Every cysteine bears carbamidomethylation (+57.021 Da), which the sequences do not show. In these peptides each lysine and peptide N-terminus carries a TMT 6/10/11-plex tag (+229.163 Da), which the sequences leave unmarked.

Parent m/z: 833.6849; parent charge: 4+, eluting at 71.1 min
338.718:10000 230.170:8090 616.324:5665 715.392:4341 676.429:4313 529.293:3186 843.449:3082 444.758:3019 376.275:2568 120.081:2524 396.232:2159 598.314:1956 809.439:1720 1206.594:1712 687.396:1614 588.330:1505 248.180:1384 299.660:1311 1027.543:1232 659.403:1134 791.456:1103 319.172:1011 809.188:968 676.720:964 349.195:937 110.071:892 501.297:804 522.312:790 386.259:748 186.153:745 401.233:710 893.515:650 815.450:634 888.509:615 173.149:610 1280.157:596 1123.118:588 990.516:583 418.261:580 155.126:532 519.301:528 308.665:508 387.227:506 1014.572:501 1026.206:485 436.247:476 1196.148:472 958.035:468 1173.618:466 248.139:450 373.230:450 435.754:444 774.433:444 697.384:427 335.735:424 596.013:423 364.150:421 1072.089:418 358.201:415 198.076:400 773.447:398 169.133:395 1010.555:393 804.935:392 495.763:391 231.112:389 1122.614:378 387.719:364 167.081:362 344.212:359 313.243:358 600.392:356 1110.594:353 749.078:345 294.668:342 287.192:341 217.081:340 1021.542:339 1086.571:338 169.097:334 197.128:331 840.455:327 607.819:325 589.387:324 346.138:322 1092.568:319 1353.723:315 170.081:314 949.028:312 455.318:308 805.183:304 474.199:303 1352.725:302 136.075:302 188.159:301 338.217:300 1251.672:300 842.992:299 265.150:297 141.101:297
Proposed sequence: GGGQSVQFTDIETLKQES[+79.9663]PN[+0.9840]GSRK
Est. probability: 0.90
Formula: C131[13C]12H235N35[15N]3O50P; Calculated monoisotopic mass: 3330.7066 Da; Share of listed intensity explained: 74%; Cleavages seen: 14 of 23; Protein match: Kinesin-like protein KIF23 (KIF23, Q02241); Precursor neutral mass: 3330.710 Da; Stretches of unproven order: T9-D10, I11-K15, Q16-S18, G21-R23
Ions assigned: 120.081 (Imm-F), 217.081 (int TD), 230.170 (intact tag), 287.192 (b1), 338.718 (y4^2), 344.212 (b2), 346.138 (int FTD-18), 364.150 (int FTD), 376.275 (y1), 387.227 (y5-18^2), 387.719 (y5-17^2), 396.232 (y5^2), 401.233 (b3), 435.754 (y6-18^2), 436.247 (y6-17^2), 444.758 (y6^2), 501.297 (a4), 529.293 (b4), 588.330 (a5), 598.314 (b5-18), 607.819 (y9-98^2), 616.324 (b5), 659.403 (y4-17), 676.429 (y4), 687.396 (a6), 697.384 (b6-18), 715.392 (b6), 773.447 (y5-18), 774.433 (y5-17), 791.456 (y5), 809.188 (p-98^4), 809.439 (p-98^4 M+1), 815.450 (a7), 842.992 (y11-98^2), 843.449 (b7), 888.509 (y6), 893.515 (y12-98^2), 958.035 (y13-98^2), 990.516 (b8), 1010.555 (b15^2), 1014.572 (y14-98^2), 1072.089 (y15-98^2), 1086.571 (y8-98), 1122.614 (y16-98^2), 1123.118 (y16-98^2 M+1), 1173.618 (b18-98^2), 1196.148 (y17-98^2), 1206.594 (b10)

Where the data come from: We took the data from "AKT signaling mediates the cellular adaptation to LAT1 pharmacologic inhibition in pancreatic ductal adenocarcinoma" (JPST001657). Species of origin: Homo sapiens. The study asks how pancreatic cancer cells adapt to pharmacologic inhibition of the amino acid transporter LAT1. MIA PaCa-2 cells were treated with the LAT1 inhibitor JPH203, and a second experiment combined it with the AKT inhibitor MK-2206. Each experiment is one TMT-multiplexed set: the phosphoproteomics set was enriched by IMAC and run as several fractions, and the combination set was run as two runs. Digestion enzyme: trypsin. Run on Q Exactive.